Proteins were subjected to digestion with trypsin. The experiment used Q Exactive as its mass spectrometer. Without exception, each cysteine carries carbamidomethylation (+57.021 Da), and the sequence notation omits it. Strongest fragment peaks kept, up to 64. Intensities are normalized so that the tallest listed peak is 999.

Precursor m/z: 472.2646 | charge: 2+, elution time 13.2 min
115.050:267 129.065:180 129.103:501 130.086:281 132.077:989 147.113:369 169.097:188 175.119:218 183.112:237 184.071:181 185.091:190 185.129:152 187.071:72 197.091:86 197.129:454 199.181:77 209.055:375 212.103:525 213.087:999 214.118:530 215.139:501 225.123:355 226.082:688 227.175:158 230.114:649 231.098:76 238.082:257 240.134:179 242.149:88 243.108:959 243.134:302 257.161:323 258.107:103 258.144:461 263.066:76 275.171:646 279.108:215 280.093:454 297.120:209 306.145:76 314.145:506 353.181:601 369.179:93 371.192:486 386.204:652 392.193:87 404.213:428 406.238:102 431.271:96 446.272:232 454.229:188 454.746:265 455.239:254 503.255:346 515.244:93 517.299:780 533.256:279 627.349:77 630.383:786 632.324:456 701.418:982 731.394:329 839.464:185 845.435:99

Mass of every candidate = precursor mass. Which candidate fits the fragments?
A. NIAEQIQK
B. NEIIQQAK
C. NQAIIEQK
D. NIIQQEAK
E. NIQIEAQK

Selected: C, NQAIIEQK.

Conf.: 0.99
Marked peaks: 129.103 [y1-H2O], 130.086 [y1-NH3], 147.113 [y1], 226.082 [b2-NH3], 243.108 [b2], 257.161 [y2-H2O], 258.144 [y2-NH3], 275.171 [y2], 297.120 [b3-NH3], 314.145 [b3], 353.181 [internal-IEQ-H2O], 371.192 [internal-IEQ], 386.204 [y3-H2O], 404.213 [y3], 406.238 [y7-H2O(2+)], 517.299 [y4], 630.383 [y5], 701.418 [y6]
Likely also present: VNVVEQEK (2+, m/z 472.76): 214.118 [b2], 533.256 [y4], 632.324 [y5], 731.394 [y6], 845.435 [y7]